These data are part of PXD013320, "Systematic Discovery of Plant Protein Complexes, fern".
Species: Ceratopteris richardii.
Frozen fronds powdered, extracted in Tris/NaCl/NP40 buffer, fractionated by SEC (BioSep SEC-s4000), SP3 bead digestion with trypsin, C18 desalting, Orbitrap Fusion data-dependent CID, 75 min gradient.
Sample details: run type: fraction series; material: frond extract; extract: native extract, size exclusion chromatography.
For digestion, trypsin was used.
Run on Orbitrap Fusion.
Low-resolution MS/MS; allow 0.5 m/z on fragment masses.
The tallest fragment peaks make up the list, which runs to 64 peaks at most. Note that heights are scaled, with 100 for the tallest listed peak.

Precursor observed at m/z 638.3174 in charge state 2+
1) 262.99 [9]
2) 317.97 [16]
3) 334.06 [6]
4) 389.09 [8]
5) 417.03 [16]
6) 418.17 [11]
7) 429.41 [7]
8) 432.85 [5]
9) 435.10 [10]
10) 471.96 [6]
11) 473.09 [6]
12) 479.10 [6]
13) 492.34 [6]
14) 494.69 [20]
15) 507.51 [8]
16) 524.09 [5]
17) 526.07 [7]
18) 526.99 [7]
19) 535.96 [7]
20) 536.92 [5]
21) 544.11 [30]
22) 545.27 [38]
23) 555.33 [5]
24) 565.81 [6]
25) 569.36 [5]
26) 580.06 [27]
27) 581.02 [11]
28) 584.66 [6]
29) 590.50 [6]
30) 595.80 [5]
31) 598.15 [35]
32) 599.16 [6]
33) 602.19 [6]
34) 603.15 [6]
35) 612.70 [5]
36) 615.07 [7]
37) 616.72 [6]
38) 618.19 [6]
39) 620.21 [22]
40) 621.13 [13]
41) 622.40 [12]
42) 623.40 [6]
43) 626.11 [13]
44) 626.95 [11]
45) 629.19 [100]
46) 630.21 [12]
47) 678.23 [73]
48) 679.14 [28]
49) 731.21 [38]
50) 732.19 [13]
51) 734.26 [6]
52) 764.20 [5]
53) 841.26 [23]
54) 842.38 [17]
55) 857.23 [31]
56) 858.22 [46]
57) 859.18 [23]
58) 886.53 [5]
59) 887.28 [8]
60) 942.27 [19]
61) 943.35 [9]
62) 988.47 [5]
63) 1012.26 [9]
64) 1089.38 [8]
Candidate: GEFTYPSFSLK [99%]
Mods: none; Intensity explained: 43%; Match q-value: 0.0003; Measured neutral mass: 1274.620 Da; Order not shown by the fragments: G1-E2, P6-K11
Ion assignments:
334.06 b3
417.03 b4-H2O
435.10 b4
545.27 y9++
580.06 b5-H2O
598.15 b5
599.16 b5 isotope
629.19 prec-H2O++
678.23 y6
679.14 y6 isotope
764.20 b7-H2O
841.26 y7
942.27 y8
943.35 y8 isotope
1089.38 y9